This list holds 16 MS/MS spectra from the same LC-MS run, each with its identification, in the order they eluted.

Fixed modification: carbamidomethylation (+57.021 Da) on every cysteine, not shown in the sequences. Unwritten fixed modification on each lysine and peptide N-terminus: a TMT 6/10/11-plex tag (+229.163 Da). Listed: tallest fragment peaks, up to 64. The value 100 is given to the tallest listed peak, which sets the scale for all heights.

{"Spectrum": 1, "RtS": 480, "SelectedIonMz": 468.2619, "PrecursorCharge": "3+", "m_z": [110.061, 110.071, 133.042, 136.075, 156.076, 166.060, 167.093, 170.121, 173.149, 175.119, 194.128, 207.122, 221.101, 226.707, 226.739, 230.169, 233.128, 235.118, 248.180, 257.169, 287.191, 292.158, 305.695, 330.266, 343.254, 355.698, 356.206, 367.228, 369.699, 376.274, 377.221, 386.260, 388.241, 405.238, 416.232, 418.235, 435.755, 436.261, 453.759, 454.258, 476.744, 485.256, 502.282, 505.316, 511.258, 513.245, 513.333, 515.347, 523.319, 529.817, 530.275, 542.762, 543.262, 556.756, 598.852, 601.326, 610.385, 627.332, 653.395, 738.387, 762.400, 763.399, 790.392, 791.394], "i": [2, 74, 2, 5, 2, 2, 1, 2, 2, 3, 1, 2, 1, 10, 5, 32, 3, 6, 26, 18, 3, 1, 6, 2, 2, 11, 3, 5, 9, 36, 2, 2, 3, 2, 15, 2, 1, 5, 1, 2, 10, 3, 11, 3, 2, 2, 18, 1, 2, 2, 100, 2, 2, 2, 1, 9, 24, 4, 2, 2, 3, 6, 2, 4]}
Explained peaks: y1 +K at 376.274, y2 +H at 513.333, y2++ at 257.169, y3 +P at 610.385, y3++ at 305.695, y5++ +PY at 435.755, b1 +G at 287.191, b2 +E at 416.232, b3 +N at 530.275, b4 +P at 627.332, b5 +Y at 790.392, b3-NH3 at 513.245, a2 at 388.241, a3 at 502.282, a5 at 762.400, int. PH-CO at 207.122, int. PH at 235.118, H immonium at 110.071, Y immonium at 136.075, whole tag at 230.169, y5++ M+1 at 436.261, a5 M+1 at 763.399, b5 M+1 at 791.394
ID: GENPYPHK via the M+3 peak
Confidence in the match: 99%
Other candidates: -
Calculated mass: 1398.7661 Da | Measured neutral mass: 1401.764 Da (M+3 peak)

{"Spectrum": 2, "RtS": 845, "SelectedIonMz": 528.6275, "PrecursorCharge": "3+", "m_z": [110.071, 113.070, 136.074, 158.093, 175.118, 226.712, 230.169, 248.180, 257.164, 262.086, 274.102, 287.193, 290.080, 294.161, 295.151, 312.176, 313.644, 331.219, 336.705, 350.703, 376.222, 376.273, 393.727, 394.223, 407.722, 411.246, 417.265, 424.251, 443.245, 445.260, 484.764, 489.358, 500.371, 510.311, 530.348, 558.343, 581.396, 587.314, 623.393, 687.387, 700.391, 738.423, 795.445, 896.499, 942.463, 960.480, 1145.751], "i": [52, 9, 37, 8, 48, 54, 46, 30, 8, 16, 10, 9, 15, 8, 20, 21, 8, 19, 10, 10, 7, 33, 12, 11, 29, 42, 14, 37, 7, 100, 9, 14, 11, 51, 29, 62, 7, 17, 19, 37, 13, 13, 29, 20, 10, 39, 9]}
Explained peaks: y1 +R at 175.118, y2 +H at 312.176, y3 +V at 411.246, y4 +V at 510.311, y5 +I at 623.393, y6 +D at 738.423, y7 +G at 795.445, y8 +T at 896.499, b1 +T at 331.219, b2 +N at 445.260, b3 +I at 558.343, b4 +E at 687.387, b7 +TGD at 960.480, y1-NH3 at 158.093, y2-H2O at 294.161, y2-NH3 at 295.151, y3-NH3 at 394.223, b7-H2O at 942.463, a2 at 417.265, a3 at 530.348, int. TGD at 274.102, H immonium at 110.071, whole tag at 230.169
ID: TNIETGDIVVHR via the M+1 peak
Confidence in the match: 99%
Other candidates: -
Calculated mass: 1581.8678 Da | Measured neutral mass: 1582.861 Da (M+1 peak)

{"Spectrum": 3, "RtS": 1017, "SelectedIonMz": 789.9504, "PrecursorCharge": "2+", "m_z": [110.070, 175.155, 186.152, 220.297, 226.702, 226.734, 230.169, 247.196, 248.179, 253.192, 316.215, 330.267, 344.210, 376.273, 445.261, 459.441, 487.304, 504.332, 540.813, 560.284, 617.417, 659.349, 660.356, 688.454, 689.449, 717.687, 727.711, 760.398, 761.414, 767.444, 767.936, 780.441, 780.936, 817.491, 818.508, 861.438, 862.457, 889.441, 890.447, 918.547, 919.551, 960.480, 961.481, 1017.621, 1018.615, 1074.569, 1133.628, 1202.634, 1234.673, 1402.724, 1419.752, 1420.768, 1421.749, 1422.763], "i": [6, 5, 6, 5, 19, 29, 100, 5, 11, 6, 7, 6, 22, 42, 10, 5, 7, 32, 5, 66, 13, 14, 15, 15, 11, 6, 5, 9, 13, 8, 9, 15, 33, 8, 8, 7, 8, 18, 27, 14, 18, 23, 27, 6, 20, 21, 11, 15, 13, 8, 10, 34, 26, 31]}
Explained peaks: y1 +K at 376.273, y2 +Q at 504.332, y3 +I at 617.417, y4 +A at 688.454, y5 +E at 817.491, y6 +T at 918.547, y7 +V at 1017.621, b1 +N at 344.210, b2 +T at 445.261, b3 +D at 560.284, b4 +V at 659.349, b5 +T at 760.398, b6 +E at 889.441, b7 +A at 960.480, y2-NH3 at 487.304, a1 at 316.215, a6 at 861.438, prec-NH3++ at 780.441, whole tag at 230.169, b4 M+1 at 660.356, y4 M+1 at 689.449, b5 M+1 at 761.414, prec-NH3++ M+1 at 780.936, y5 M+1 at 818.508, b6 M+1 at 890.447, y6 M+1 at 919.551, b7 M+1 at 961.481, y7 M+1 at 1018.615
ID: NTDVTEAIQK via the M+2 peak
Confidence in the match: 99%
Other candidates: -
Calculated mass: 1575.8874 Da | Species: Arabidopsis thaliana | Measured neutral mass: 1577.886 Da (M+2 peak)

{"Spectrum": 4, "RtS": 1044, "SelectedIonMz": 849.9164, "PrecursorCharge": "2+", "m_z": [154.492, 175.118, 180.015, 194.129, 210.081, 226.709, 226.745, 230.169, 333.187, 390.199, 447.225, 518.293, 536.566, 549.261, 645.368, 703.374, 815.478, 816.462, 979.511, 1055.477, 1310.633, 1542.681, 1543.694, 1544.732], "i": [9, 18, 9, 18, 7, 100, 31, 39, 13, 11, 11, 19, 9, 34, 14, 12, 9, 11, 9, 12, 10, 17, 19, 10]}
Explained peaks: y1 +R at 175.118, y3 +AS at 333.187, y5 +SE at 549.261, b1 +C at 390.199, b2 +G at 447.225, b4 +VV at 645.368, b6 +GI at 815.478, a3 at 518.293, whole tag at 230.169
ID: CGVVGIYGDSEASR
Confidence in the match: 99%
Other candidates: -
Calculated mass: 1697.8246 Da | Precursor error: -3.7 ppm | Measured neutral mass: 1697.818 Da

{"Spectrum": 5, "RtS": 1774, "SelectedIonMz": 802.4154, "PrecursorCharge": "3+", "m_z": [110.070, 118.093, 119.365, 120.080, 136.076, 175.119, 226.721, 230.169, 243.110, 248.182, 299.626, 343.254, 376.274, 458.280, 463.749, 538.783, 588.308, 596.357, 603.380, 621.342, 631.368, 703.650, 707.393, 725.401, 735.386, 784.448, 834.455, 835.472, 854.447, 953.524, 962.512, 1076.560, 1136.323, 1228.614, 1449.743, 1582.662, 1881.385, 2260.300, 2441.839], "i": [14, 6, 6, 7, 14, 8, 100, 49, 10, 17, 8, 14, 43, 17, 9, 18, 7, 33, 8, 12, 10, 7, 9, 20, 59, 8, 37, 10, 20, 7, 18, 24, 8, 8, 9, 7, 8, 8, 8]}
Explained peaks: y1 +K at 376.274, y3 +GY at 596.357, y4 +E at 725.401, y5 +E at 854.447, y9 at 1228.614, b1 +I at 343.254, b2 +D at 458.280, b3 +Y at 621.342, b4 +N at 735.386, b5 +V at 834.455, b6 +Q at 962.512, b7 +N at 1076.560, y4-H2O at 707.393, int. QN at 243.110, Y immonium at 136.076, whole tag at 230.169, b5 M+1 at 835.472
ID: IDYNVQNVSTSVEEGYK via the M+2 peak
Confidence in the match: 99%
Other candidates: -
Calculated mass: 2402.2371 Da | Measured neutral mass: 2404.224 Da (M+2 peak)

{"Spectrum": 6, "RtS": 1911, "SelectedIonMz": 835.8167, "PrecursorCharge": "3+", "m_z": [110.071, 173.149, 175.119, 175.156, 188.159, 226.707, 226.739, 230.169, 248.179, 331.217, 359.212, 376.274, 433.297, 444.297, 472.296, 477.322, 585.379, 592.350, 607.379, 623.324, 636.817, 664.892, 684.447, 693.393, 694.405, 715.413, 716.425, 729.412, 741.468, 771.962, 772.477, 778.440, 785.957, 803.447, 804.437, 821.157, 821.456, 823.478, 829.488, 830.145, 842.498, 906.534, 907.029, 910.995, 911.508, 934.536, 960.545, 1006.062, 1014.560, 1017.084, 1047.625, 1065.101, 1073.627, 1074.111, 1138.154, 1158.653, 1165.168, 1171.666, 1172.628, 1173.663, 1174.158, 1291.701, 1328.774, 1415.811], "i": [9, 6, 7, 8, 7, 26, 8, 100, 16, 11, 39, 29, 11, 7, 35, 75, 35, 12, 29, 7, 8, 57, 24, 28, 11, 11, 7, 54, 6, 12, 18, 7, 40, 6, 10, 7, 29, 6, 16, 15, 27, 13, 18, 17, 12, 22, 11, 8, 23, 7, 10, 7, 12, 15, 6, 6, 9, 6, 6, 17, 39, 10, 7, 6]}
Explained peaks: y1 +K at 376.274, y2 +T at 477.322, y3 +D at 592.350, y4 +T at 693.393, y5 +Q at 821.456, y6 +L at 934.536, y7 +L at 1047.625, y9 +DE at 1291.701, y12++ +GKD at 910.995, y13++ +V at 960.545, y14++ +L at 1017.084, y15++ +L at 1073.627, b1 +E at 359.212, b2 +L at 472.296, b3 +L at 585.379, b4 +V at 684.447, b5 +G at 741.468, b7++ +KD at 607.379, b8 +D at 1328.774, b8++ at 664.892, b9++ +E at 729.412, b10++ +L at 785.957, b11++ +L at 842.498, b12++ +Q at 906.534, b14++ +TD at 1014.560, b15++ +T at 1065.101, y5-H2O at 803.447, y5-NH3 at 804.437, y8-H2O at 1158.653, b14-NH3++ at 1006.062, a1 at 331.217, a2 at 444.297, prec-H2O+++ at 829.488, whole tag at 230.169, y4 M+1 at 694.405, b12++ M+1 at 907.029, y12++ M+1 at 911.508, y15++ M+1 at 1074.111
ID: ELLVGKDDELLQTDTK via the M+1 peak
Confidence in the match: 99%
Other candidates: -
Calculated mass: 2503.4354 Da | Measured neutral mass: 2504.428 Da (M+1 peak)

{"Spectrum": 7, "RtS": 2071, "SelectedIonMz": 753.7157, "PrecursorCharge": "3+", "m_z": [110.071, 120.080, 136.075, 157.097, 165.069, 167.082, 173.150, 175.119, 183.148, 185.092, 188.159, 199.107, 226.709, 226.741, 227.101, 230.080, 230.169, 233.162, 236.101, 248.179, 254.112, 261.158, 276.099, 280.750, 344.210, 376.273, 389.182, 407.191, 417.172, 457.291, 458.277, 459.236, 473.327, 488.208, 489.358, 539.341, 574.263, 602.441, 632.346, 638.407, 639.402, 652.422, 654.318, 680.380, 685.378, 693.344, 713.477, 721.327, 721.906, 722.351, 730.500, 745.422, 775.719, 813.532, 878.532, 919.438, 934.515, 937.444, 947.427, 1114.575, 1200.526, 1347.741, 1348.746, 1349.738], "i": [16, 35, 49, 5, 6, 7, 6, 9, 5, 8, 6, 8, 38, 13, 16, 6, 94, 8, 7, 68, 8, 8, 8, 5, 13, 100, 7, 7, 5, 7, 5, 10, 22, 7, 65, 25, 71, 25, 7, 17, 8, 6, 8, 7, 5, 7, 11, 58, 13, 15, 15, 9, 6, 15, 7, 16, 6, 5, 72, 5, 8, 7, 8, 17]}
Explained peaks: y1 +K at 376.273, y2 +L at 489.358, y3 +L at 602.441, y4 +Q at 730.500, b1 +N at 344.210, b2 +D at 459.236, b3 +D at 574.263, b4 +F at 721.327, b6 +PE at 947.427, y4-NH3 at 713.477, y5-CH4SO at 813.532, b9-H2O at 1200.526, a4 at 693.344, a6 at 919.438, int. PS-CO at 157.097, int. PS-H2O at 167.082, int. PS at 185.092, int. PE-CO at 199.107, int. PE at 227.101, int. M[Oxidation]Q at 276.099, int. M[Oxidation]QL at 389.182, F immonium at 120.080, Y immonium at 136.075, whole tag at 230.169
ID: NDDFPEPSSYM[Oxidation]QLLK via the M+1 peak
Confidence in the match: 99%
Other candidates: -
Calculated mass: 2257.1342 Da | Measured neutral mass: 2258.125 Da (M+1 peak)

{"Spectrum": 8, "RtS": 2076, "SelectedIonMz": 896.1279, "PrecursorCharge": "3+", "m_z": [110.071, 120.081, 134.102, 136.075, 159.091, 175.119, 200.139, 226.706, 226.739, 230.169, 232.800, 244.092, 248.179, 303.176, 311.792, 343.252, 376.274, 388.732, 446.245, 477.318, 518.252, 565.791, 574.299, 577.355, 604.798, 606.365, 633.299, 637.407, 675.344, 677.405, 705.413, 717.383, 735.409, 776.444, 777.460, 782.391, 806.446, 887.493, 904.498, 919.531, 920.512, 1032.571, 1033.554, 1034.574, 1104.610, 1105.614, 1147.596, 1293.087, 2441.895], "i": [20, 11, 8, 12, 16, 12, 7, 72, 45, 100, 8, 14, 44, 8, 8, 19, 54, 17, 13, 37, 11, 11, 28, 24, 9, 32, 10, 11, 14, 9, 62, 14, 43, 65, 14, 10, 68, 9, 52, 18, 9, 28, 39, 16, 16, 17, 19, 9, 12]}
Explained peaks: y1 +K at 376.274, y2 +T at 477.318, y3 +E at 606.365, y4 +E at 735.409, y5 +A at 806.446, y6 +L at 919.531, y8 +AN at 1104.610, b1 +I at 343.252, b3 +SF at 577.355, b4 +Q at 705.413, b5 +A at 776.444, b6 +Q at 904.498, b7 +Q at 1032.571, b8 +D at 1147.596, b6-NH3 at 887.493, int. QD at 244.092, F immonium at 120.081, whole tag at 230.169, b5 M+1 at 777.460, y8 M+1 at 1105.614
ID: ISFQAQQDM[Oxidation]SSIANLAEETK via the M+1 peak
Confidence in the match: 98%
Other candidates: -
Calculated mass: 2684.3733 Da | Measured neutral mass: 2685.362 Da (M+1 peak)

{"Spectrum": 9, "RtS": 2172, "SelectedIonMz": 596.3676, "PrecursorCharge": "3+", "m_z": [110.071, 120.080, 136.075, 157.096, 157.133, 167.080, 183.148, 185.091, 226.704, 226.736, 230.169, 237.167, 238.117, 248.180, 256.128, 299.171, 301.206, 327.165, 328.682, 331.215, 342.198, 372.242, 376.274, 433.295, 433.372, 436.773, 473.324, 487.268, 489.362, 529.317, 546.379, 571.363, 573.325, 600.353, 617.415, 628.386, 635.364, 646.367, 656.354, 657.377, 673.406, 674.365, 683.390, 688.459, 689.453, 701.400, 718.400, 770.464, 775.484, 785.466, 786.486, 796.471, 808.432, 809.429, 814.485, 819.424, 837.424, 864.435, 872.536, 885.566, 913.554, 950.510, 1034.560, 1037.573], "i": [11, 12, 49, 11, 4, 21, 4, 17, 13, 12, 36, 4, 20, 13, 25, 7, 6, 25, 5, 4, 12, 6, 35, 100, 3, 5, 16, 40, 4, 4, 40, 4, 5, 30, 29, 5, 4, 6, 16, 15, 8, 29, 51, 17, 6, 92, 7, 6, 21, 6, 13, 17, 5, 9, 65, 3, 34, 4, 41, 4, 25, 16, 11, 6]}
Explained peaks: y1 +K at 376.274, y2 +G at 433.295, y3 +I at 546.379, y4 +A at 617.415, y5 +A at 688.459, y6 +S at 775.484, y7 +P at 872.536, y7++ at 436.773, b1 +A at 301.206, b2 +A at 372.242, b3 +D at 487.268, b4 +L at 600.353, b5 +T at 701.400, b6 +L at 814.485, b7 +V at 913.554, b5-H2O at 683.390, b6-H2O at 796.471, a5 at 673.406, a6 at 786.486, a7 at 885.566, int. PS-CO at 157.096, int. PS-H2O at 167.080, int. PS at 185.091, int. PSA-H2O at 238.117, int. PSA at 256.128, int. PSAA at 327.165, whole tag at 230.169, y5 M+1 at 689.453
ID: AADLTLVPSAAIGK via the M+2 peak
Confidence in the match: 99%
Other candidates: -
Calculated mass: 1784.0813 Da | Measured neutral mass: 1786.081 Da (M+2 peak)

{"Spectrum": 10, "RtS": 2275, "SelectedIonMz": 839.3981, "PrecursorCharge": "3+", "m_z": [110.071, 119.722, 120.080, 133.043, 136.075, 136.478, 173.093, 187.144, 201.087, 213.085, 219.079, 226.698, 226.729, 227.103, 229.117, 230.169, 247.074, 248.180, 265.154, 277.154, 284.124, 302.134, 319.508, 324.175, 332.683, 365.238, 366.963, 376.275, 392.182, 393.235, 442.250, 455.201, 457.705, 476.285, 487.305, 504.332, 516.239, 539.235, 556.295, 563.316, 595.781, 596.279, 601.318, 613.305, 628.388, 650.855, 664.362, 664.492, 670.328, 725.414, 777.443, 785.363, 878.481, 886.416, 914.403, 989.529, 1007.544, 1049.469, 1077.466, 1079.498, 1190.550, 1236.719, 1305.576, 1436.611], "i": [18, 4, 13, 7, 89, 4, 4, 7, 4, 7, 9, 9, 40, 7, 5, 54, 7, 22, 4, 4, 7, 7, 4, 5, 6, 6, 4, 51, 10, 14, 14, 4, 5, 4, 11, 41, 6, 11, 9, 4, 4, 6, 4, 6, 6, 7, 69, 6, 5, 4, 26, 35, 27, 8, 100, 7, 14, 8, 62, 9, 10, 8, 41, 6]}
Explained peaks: y1 +K at 376.275, y2 +Q at 504.332, y3 +C at 664.362, y3++ at 332.683, y4 +L at 777.443, y5 +T at 878.481, y6 +E at 1007.544, b1 +Y at 393.235, b2 +Y at 556.295, b3 +G at 613.305, b4 +G at 670.328, b5 +N[Deamidated] at 785.363, b6 +E at 914.403, b7 +Y at 1077.466, b8 +I at 1190.550, b9 +D at 1305.576, b10 +M at 1436.611, y2-NH3 at 487.305, y3-NH3++ at 324.175, y6-H2O at 989.529, a1 at 365.238, a6 at 886.416, a7 at 1049.469, int. AE-CO at 173.093, int. AE at 201.087, int. DM-CO at 219.079, int. ID at 229.117, int. DM at 247.074, int. YI at 277.154, int. AET-H2O at 284.124, int. AET at 302.134, int. YID at 392.182, C(cam) immonium at 133.043, Y immonium at 136.075, whole tag at 230.169
ID: YYGGN[Deamidated]EYIDMAETLCQK via the M+2 peak
Confidence in the match: 90%
Other candidates: -
Calculated mass: 2513.1860 Da | Measured neutral mass: 2515.172 Da (M+2 peak)

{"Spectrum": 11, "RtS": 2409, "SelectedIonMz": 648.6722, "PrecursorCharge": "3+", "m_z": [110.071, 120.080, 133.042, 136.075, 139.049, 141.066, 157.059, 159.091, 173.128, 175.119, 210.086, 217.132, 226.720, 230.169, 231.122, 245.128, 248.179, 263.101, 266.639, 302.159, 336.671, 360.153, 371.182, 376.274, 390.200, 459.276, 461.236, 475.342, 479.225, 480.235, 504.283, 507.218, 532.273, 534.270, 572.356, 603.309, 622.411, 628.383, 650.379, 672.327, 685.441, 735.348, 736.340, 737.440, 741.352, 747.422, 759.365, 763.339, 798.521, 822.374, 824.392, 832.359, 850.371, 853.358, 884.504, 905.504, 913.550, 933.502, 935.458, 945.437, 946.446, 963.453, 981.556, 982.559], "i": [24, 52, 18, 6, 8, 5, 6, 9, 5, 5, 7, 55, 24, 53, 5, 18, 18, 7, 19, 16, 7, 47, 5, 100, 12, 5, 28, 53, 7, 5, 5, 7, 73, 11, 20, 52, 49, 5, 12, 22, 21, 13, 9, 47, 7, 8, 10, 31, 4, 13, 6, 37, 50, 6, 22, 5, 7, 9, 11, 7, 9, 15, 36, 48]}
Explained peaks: y1 +K at 376.274, y2 +V at 475.342, y3 +F at 622.411, y4 +D at 737.440, y5 +F at 884.504, y6 +P at 981.556, b1 +C at 390.200, b2 +A at 461.236, b3 +A at 532.273, b4 +A at 603.309, b5 +C at 763.339, b6 +S at 850.371, b7 +L at 963.453, b6-H2O at 832.359, b7-H2O at 945.437, a3 at 504.283, a5 at 735.348, a6 at 822.374, a7 at 935.458, int. PF-CO at 217.132, int. PF at 245.128, int. FD at 263.101, int. PFD at 360.153, int. PFDF at 507.218, F immonium at 120.080, C(cam) immonium at 133.042, whole tag at 230.169, a5 M+1 at 736.340, b7-H2O M+1 at 946.446
ID: CAAACSLPFDFVK
Confidence in the match: 99%
Other candidates: -
Calculated mass: 1943.0051 Da | Precursor error: -5.3 ppm | Measured neutral mass: 1942.995 Da

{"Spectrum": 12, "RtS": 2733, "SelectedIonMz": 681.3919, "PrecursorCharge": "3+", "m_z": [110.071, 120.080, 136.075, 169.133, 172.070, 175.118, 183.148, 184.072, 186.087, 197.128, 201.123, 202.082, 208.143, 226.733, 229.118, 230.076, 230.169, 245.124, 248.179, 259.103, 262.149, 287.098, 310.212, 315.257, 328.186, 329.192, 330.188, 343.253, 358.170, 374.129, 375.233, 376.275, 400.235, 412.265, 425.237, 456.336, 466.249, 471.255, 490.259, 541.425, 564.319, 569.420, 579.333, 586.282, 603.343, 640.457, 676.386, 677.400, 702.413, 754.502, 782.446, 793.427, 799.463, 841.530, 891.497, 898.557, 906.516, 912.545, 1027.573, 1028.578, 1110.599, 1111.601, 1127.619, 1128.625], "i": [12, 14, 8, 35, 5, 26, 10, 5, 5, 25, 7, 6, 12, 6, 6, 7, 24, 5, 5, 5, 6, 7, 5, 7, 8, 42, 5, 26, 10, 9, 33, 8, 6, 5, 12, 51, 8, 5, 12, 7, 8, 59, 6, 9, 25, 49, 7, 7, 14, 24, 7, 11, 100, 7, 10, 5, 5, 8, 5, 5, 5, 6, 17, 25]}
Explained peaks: y1 +R at 175.118, y2 +S at 262.149, y3 +L at 375.233, y4 +D at 490.259, y5 +I at 603.343, y6 +V at 702.413, y7 +P at 799.463, y7++ at 400.235, y8 +L at 912.545, y9 +D at 1027.573, b1 +L at 343.253, b2 +L at 456.336, b3 +I at 569.420, b4 +A at 640.457, b5 +N at 754.502, b6 +S at 841.530, b7 +G at 898.557, b9 +ND at 1127.619, y2-NH3 at 245.124, b9-NH3 at 1110.599, a1 at 315.257, a3 at 541.425, int. PV-CO at 169.133, int. GN at 172.070, int. NS-H2O at 184.072, int. AN at 186.087, int. PV at 197.128, int. LS at 201.123, int. NS at 202.082, int. DL at 229.118, int. ND at 230.076, int. NSG at 259.103, int. GND at 287.098, int. LPV at 310.212, int. VID at 328.186, int. SGND at 374.129, int. DLPV at 425.237, whole tag at 230.169, y9 M+1 at 1028.578, b9-NH3 M+1 at 1111.601, b9 M+1 at 1128.625
ID: LLIANSGNDLPVIDLSR via the M+3 peak
Confidence in the match: 95%
Other candidates: -
Calculated mass: 2038.1625 Da | Measured neutral mass: 2041.154 Da (M+3 peak)

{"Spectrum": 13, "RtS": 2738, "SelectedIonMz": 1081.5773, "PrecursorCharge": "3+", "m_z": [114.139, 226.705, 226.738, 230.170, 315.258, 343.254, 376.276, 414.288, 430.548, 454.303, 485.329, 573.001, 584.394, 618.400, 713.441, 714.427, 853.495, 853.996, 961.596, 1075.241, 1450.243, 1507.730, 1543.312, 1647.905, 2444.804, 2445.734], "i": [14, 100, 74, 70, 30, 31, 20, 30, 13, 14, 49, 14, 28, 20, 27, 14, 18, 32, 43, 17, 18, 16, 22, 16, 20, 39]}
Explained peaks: y1 +K at 376.276, y3 +LE at 618.400, y6 +PFV at 961.596, y10++ at 853.495, b1 +L at 343.254, b2 +A at 414.288, b3 +A at 485.329, b4 +V at 584.394, b5 +E at 713.441, a1 at 315.258, prec-NH3+++ at 1075.241, whole tag at 230.170, y10++ M+1 at 853.996
ID: LAAVEGFEMVSGDEKEEPFVLEK via the M+2 peak
Confidence in the match: 90%
Other candidates: -
Calculated mass: 3239.7244 Da | Measured neutral mass: 3241.710 Da (M+2 peak)

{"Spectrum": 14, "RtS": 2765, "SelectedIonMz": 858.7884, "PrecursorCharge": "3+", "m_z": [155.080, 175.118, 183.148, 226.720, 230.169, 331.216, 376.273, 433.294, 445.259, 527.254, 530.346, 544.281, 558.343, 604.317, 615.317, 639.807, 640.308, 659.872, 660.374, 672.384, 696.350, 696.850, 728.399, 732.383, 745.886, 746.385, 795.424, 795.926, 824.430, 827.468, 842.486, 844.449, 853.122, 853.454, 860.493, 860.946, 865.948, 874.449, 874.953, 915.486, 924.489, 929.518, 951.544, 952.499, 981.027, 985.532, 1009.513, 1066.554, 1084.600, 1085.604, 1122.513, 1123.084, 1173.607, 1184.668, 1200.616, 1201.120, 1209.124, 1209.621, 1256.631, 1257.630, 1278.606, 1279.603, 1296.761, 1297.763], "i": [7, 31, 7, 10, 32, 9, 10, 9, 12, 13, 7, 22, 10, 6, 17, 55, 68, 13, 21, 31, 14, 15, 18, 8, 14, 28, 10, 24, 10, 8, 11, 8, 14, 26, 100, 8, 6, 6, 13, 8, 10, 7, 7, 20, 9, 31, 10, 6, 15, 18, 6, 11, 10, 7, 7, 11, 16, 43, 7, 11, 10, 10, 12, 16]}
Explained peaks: y1 +R at 175.118, y5 at 544.281, y6 +A at 615.317, y7 +L at 728.399, y8 +V at 827.468, y13 at 1296.761, y16++ +VGD[Cation:Na] at 795.424, b1 +T at 331.216, b2 +N at 445.259, b3 +L at 558.343, b4 +N at 672.384, b10 at 1278.606, y5-NH3 at 527.254, a3 at 530.346, prec-NH3+++ at 853.122, whole tag at 230.169, prec-NH3+++ M+1 at 853.454, b10 M+1 at 1279.603, y13 M+1 at 1297.763
ID: TNLNPSEVGDIVVGTVLAPGSQR with a sodium ion in place of a proton (+21.982 Da); the site is not settled
Confidence in the match: 90%
Other candidates: -
Species: Arabidopsis thaliana | Measured neutral mass: 2573.343 Da

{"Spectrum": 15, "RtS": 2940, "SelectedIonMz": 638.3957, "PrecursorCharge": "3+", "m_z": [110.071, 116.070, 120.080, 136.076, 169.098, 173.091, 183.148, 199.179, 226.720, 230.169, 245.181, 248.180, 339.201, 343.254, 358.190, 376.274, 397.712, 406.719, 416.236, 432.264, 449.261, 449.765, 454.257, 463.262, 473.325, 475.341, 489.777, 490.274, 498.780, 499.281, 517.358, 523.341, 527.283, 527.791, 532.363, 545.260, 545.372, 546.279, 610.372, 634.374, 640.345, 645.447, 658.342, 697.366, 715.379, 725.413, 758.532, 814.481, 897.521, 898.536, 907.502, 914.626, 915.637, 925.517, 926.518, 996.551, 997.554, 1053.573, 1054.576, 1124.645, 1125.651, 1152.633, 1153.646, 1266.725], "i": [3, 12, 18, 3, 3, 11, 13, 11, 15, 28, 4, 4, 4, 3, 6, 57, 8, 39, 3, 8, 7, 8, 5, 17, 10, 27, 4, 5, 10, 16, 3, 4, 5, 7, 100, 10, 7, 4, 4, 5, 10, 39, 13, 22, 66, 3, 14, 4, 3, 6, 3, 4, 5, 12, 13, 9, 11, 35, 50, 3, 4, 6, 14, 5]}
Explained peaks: y1 +K at 376.274, y2 +V at 475.341, y3 +G at 532.363, y4 +I at 645.447, y5 +L at 758.532, y7 +GV at 914.626, b2 +GE at 416.236, b5 +ELG at 715.379, b7 +PL at 925.517, b8 +A at 996.551, b9 +G at 1053.573, b10 +V at 1152.633, b4-H2O at 640.345, b5-H2O at 697.366, b7-H2O at 907.502, a7 at 897.521, a10 at 1124.645, int. GPLA at 339.201, whole tag at 230.169, a7 M+1 at 898.536, y7 M+1 at 915.637, b7 M+1 at 926.518, b8 M+1 at 997.554, b9 M+1 at 1054.576, a10 M+1 at 1125.651, b10 M+1 at 1153.646
ID: GEELGPLAGVLIGVK via the M+3 peak
Confidence in the match: 99%
Other candidates: -
Calculated mass: 1909.1654 Da | Species: Arabidopsis thaliana | Measured neutral mass: 1912.165 Da (M+3 peak)

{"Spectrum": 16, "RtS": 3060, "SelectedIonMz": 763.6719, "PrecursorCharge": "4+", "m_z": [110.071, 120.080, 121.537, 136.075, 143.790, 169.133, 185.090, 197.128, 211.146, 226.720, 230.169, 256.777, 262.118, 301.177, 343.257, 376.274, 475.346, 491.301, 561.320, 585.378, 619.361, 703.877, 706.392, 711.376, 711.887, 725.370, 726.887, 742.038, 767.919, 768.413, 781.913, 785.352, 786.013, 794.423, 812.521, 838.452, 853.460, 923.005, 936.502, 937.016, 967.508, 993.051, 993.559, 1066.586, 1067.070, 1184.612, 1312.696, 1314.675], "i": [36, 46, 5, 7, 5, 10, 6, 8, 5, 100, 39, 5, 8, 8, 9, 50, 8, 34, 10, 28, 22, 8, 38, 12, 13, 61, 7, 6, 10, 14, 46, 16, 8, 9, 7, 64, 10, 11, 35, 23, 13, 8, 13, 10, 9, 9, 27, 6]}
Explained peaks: y1 +K at 376.274, y2 +D at 491.301, y3 +Q at 619.361, y4 +S at 706.392, y5 +F at 853.460, y6 +N at 967.508, y7 +V at 1066.586, b1 +L at 343.257, b3 +LE at 585.378, b8 at 1184.612, b10++ +QH at 725.370, b11++ +I at 781.913, b12++ +L at 838.452, b14++ +PV at 936.502, b15++ +I at 993.051, y3-H2O++ at 301.177, int. PV-CO at 169.133, int. PV at 197.128, int. LP at 211.146, int. NF at 262.118, H immonium at 110.071, F immonium at 120.080, whole tag at 230.169, b14++ M+1 at 937.016, b15++ M+1 at 993.559
ID: LLEPQDCVQHILPVIVNFSQDK via the M+1 peak
Confidence in the match: 99%
Other candidates: -
Calculated mass: 3049.6676 Da | Measured neutral mass: 3050.658 Da (M+1 peak)

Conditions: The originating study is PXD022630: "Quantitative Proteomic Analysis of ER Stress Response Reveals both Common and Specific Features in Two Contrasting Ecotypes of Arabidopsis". The origin of the sample is Arabidopsis thaliana. Conditions of this sample: material: whole seedlings. The protein sample was treated with trypsin for digestion. Instrument used: Q Exactive. Fragmentation used: HCD.